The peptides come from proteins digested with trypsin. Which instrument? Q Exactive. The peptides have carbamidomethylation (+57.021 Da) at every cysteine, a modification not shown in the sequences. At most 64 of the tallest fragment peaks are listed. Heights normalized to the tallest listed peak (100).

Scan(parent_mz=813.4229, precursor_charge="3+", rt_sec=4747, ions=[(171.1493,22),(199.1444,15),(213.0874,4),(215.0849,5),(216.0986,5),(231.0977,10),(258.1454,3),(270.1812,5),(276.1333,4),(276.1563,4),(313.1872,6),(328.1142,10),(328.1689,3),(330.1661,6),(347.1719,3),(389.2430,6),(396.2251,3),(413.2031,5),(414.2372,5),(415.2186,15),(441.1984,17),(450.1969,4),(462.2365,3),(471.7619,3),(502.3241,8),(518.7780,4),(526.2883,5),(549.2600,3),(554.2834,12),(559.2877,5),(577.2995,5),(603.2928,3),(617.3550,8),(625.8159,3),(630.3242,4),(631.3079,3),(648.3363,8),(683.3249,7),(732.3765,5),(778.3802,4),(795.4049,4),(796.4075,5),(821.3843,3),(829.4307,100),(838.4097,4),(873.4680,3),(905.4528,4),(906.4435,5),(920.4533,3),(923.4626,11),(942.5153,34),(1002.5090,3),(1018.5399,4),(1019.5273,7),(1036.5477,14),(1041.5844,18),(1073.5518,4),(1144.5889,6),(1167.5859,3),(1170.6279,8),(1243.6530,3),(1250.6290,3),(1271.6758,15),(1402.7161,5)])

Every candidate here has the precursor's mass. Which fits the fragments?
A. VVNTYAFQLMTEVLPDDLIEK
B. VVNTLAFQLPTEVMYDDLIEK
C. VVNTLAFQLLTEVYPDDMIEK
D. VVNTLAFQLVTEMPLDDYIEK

Answer: A
Matching b and y ions: 22 for A, 9 for B, 6 for C and 6 for D.

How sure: very high, 99%
Peak labels: y7 = 829.4307, y8 = 942.5153, a2 = 171.1493, y9 = 1041.5844, int LPDD = 441.1984, y11 = 1271.6758, b2 = 199.1444, y7²⁺ = 415.2186, b9 = 1036.5477, int PDDLI = 554.2834, b8 = 923.4626, int PDD = 328.1142, int TE = 231.0977, y5 = 617.3550, b6 = 648.3363, y10 = 1170.6279, y4 = 502.3241, b9-NH3 = 1019.5273, int PDDLIE = 683.3249, int TEV = 330.1661, b3 = 313.1872, y3 = 389.2430, y12 = 1402.7161, b4 = 414.2372, b8-NH3 = 906.4435, y6 = 732.3765, b5 = 577.2995, b5-H2O = 559.2877, int NT = 216.0986, int FQ = 276.1333, b8-H2O = 905.4528, b7 = 795.4049, b7-NH3 = 778.3802, y2 = 276.1563, int PD = 213.0874, int NTYA = 450.1969, b6-H2O = 630.3242, b9-H2O = 1018.5399, int AFQ = 347.1719, b4-H2O = 396.2251, b6-NH3 = 631.3079, y8²⁺ = 471.7619, y2-H2O = 258.1454, b10 = 1167.5859, b11-H2O = 1250.6290